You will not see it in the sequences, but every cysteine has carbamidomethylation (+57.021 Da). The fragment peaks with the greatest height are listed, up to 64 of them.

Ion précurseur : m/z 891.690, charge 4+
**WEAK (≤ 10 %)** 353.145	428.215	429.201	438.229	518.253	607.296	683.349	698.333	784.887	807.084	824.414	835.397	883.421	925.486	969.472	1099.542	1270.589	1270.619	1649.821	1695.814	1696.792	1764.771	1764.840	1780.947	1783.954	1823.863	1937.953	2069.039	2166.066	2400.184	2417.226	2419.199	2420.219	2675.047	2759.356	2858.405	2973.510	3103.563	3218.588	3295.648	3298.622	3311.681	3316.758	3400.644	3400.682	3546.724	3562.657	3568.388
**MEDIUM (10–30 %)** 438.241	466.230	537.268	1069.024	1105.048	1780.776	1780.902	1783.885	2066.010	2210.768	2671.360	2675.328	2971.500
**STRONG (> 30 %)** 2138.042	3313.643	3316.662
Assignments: no ion series assigned
Suggested sequence: no confident match
Neutral mass: 3562.731 Da

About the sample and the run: Organism of origin: Chryseobacterium nematophagum. Sample details: material: culture supernatant (secreted proteins); time: overnight culture; extract: TCA precipitation. The protein sample was treated with trypsin for digestion. Acquired on timsTOF HT.